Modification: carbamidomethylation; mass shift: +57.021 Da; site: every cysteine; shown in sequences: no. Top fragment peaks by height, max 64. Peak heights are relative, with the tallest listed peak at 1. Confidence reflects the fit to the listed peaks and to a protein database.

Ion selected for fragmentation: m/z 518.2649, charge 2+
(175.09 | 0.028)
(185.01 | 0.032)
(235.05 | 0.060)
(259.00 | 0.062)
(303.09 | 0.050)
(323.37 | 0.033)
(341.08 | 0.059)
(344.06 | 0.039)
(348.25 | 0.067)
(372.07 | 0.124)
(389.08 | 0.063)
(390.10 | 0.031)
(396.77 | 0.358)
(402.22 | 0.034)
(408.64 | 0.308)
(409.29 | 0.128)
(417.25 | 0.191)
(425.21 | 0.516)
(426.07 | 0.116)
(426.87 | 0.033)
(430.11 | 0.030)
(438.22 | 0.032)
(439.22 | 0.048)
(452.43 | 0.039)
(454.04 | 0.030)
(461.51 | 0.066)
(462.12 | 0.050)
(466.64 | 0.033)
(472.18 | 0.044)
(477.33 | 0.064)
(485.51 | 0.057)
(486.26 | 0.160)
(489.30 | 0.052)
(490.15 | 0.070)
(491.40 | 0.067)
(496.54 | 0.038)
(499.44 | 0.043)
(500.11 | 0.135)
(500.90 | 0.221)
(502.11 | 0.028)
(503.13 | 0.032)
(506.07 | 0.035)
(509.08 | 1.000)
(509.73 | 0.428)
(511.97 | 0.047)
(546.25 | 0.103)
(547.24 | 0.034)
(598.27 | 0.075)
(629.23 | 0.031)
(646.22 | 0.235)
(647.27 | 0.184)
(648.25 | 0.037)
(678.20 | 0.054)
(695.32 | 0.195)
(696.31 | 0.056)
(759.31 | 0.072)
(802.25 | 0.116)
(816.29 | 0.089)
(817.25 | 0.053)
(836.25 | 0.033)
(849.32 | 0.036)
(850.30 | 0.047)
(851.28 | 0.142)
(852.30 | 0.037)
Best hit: LAGM[Oxidation]TGSVQR 99%
PTMs: oxidation on M4; Theoretical neutral mass: 1034.5179 Da; Precursor error: -2.5 ppm; Bond coverage: 7 of 9; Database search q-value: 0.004; Specificity: one end was not made by the enzyme
Peak identities: 175.09 y1 | 185.01 b2 | 303.09 y2 | 372.07 b4-NH3 | 389.08 b4 | 402.22 y3 | 417.25 y8-H2O^2+ | 489.30 y4 | 490.15 b5 | 509.08 precursor-H2O^2+ | 546.25 y5 | 629.23 y6-H2O | 851.28 y8 | 852.30 y8 isotope

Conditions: Conditions of this sample: run type: standard; material: synthetic tryptic peptide pool. Setup: Orbitrap Fusion ETD, CID. MS2 resolution: low (0.5 m/z tolerance). Origin: chemical peptide synthesis.